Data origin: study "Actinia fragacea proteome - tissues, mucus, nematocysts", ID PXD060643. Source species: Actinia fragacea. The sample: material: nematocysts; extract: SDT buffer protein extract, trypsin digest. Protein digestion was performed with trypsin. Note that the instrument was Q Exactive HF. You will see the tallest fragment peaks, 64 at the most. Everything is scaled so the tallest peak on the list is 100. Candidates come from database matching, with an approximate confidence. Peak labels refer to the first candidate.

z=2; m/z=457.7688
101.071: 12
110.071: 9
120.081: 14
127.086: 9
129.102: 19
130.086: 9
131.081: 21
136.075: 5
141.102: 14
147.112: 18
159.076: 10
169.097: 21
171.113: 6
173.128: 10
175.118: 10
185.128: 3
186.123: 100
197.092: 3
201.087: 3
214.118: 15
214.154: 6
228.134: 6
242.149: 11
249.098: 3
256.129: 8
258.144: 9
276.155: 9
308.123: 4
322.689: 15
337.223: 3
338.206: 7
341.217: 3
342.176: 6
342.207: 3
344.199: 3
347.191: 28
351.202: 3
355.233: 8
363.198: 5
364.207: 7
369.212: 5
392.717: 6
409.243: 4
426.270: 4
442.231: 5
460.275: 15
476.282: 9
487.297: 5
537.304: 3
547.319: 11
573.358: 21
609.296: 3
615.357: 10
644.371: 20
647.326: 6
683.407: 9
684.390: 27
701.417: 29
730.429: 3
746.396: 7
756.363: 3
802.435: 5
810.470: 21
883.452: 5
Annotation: a2 at 186.123, y6 at 701.417, y3 at 347.191, y6-NH3 at 684.390, y5 at 573.358, y1-H2O at 129.102, y1 at 147.112, y4 at 460.275, b2 at 214.118, Q immonium at 101.071, internal QL at 242.149, y2 at 276.155, y2-H2O at 258.144, y6-H2O at 683.407, y1-NH3 at 130.086, internal QLI at 355.233, b3 at 342.176, internal VQ at 228.134, internal QL-CO at 214.154, internal QLIA at 426.270, y6-H2O^2 at 342.207, internal AE at 201.087, internal IA at 185.128, internal VQL at 341.217, b2-NH3 at 197.092
Suggested sequence: NVQLIAEK
Conf.: confident, 99%
Modifications: none
Formula: C40H71N11O13
Protein: Heterogeneous nuclear ribonucleoproteins A2/B1-like (LOC116286583, A0A6P8H0W0)
Position in protein: 139-146
Observed mass: 913.523 Da
Order not shown by the fragments: N1-V2
Probable co-eluting peptide: LGTPALTSR/2 at m/z 458.27, with b2 at 171.113, y1 at 175.118, y3 at 363.198, b4 at 369.212, y4 at 476.282, y5 at 547.319, y6 at 644.371, y8 at 802.435